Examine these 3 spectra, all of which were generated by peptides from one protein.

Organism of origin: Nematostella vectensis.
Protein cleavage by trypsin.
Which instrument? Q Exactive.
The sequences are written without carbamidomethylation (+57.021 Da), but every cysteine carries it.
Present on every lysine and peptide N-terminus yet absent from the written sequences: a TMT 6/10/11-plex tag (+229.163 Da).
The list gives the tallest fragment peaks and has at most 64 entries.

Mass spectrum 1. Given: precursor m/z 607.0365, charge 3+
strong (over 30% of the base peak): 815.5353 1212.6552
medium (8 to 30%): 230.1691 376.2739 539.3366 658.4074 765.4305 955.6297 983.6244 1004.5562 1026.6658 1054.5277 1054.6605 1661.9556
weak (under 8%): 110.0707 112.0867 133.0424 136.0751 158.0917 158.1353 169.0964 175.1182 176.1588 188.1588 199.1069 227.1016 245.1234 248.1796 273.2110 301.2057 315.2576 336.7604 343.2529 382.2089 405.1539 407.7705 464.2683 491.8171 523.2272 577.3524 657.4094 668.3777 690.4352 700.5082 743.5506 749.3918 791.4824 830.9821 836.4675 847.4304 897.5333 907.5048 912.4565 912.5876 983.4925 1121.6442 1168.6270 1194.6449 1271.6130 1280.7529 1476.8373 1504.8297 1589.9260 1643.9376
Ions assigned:
* 376.2739 = y1
* 539.3366 = y2
* 668.3777 = y3
* 765.4305 = y4
* 836.4675 = y5
* 907.5048 = y6
* 1004.5562 = y7
* 1476.8373 = y9
* 343.2529 = b1
* 700.5082 = b2
* 815.5353 = b3
* 912.5876 = b4
* 983.6244 = b5
* 1054.6605 = b6
* 1280.7529 = b8
* 315.2576 = a1
* 955.6297 = a5
* 1026.6658 = a6
* 169.0964 = int PA
* 199.1069 = int PE-CO
* 227.1016 = int PE
* 136.0751 = immonium Y
* 230.1691 = tag ion
Leading candidate: LKDPAAPEYK
Confidence in the match: near certain, 99%

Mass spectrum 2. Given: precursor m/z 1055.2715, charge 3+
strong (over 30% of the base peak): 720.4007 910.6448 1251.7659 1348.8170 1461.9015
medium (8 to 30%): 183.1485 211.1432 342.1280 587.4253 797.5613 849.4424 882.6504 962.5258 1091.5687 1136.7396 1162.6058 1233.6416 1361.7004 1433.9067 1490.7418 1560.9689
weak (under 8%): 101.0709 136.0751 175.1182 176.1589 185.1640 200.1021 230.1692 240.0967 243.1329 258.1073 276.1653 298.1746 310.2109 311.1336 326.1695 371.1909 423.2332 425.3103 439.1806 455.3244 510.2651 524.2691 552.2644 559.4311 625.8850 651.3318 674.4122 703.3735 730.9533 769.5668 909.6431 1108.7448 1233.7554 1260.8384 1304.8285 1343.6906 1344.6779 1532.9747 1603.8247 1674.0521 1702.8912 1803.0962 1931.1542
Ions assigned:
* 175.1182 = y1
* 276.1653 = y2
* 423.2332 = y3
* 510.2651 = y4
* 720.4007 = y6
* 849.4424 = y7
* 962.5258 = y8
* 1091.5687 = y9
* 1162.6058 = y10
* 1233.6416 = y11
* 1361.7004 = y12
* 1490.7418 = y13
* 1603.8247 = y14
* 1702.8912 = y15
* 587.4253 = b1
* 797.5613 = b3
* 910.6448 = b4
* 1136.7396 = b6
* 1251.7659 = b7
* 1348.8170 = b8
* 1461.9015 = b9
* 1560.9689 = b10
* 1674.0521 = b11
* 1803.0962 = b12
* 1931.1542 = b13
* 703.3735 = y6-NH3
* 1343.6906 = y12-H2O
* 1344.6779 = y12-NH3
* 1233.7554 = b7-H2O
* 559.4311 = a1
* 769.5668 = a3
* 882.6504 = a4
* 1108.7448 = a6
* 1433.9067 = a9
* 1532.9747 = a10
* 183.1485 = int PI-CO
* 200.1021 = int QA
* 211.1432 = int PI
* 240.0967 = int EQ-H2O
* 243.1329 = int LE
* 258.1073 = int EQ
* 298.1746 = int PLS
* 310.2109 = int PIV
* 326.1695 = int DPI
* 342.1280 = int PED
* 371.1909 = int LEQ
* 439.1806 = int PEDP
* 552.2644 = int PEDPI
* 651.3318 = int PEDPIV
* 101.0709 = immonium Q
* 230.1692 = tag ion
Leading candidate: KPIIPEDPIVLEQAAELEPLSFTR
Confidence in the match: near certain, 99%

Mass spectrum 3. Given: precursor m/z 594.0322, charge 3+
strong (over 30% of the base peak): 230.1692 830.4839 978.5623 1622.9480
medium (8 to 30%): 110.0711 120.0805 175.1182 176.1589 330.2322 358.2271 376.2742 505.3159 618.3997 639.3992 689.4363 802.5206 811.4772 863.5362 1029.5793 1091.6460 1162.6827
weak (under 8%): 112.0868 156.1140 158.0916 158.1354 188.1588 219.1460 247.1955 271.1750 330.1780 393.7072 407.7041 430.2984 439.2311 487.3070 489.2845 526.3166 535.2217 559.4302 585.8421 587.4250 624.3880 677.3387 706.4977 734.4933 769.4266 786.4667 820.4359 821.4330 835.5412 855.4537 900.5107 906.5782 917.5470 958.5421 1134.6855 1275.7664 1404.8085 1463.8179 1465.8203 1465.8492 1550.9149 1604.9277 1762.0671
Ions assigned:
* 376.2742 = y1
* 505.3159 = y2
* 618.3997 = y3
* 689.4363 = y4
* 802.5206 = y5
* 917.5470 = y6
* 587.4250 = b1
* 734.4933 = b2
* 863.5362 = b3
* 978.5623 = b4
* 1091.6460 = b5
* 1162.6827 = b6
* 1275.7664 = b7
* 1404.8085 = b8
* 487.3070 = y2-H2O
* 559.4302 = a1
* 706.4977 = a2
* 835.5412 = a3
* 1134.6855 = a6
* 120.0805 = immonium F
* 230.1692 = tag ion
Leading candidate: KFEDIALEK
Confidence in the match: near certain, 99%

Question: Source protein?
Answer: Tudor domain-containing protein (NEMVEDRAFT_v1g245679, A7SJJ0).